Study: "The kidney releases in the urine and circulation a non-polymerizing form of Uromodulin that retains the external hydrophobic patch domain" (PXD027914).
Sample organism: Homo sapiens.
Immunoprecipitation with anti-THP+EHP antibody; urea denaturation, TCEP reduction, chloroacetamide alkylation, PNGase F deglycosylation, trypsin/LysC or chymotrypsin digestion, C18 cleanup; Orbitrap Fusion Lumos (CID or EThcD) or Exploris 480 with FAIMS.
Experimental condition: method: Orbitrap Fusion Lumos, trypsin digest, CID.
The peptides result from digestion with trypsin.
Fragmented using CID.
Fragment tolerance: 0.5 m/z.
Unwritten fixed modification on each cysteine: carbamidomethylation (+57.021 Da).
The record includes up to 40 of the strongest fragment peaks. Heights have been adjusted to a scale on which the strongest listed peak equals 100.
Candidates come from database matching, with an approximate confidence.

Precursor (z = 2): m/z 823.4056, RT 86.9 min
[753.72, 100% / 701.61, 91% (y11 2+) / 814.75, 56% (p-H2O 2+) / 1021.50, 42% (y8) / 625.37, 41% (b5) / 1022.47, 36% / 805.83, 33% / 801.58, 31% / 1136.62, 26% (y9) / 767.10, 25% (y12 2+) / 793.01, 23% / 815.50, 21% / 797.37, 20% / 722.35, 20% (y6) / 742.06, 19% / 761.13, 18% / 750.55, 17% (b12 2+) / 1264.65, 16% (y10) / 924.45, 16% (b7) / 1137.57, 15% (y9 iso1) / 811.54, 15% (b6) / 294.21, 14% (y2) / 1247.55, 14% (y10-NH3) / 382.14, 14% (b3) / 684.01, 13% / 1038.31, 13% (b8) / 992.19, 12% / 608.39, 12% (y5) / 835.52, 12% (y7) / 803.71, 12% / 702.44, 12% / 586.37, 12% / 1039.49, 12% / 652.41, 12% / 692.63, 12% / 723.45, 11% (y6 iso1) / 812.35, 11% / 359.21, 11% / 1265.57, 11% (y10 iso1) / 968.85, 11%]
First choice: IMHQDWLNGKEFK
Conf.: 90%
Alternative assignments: none
Calculated monoisotopic mass: 1644.8082 Da; Explained intensity: 53%; Bonds covered: 10 of 12; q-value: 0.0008; Order taken from the database: G9-E11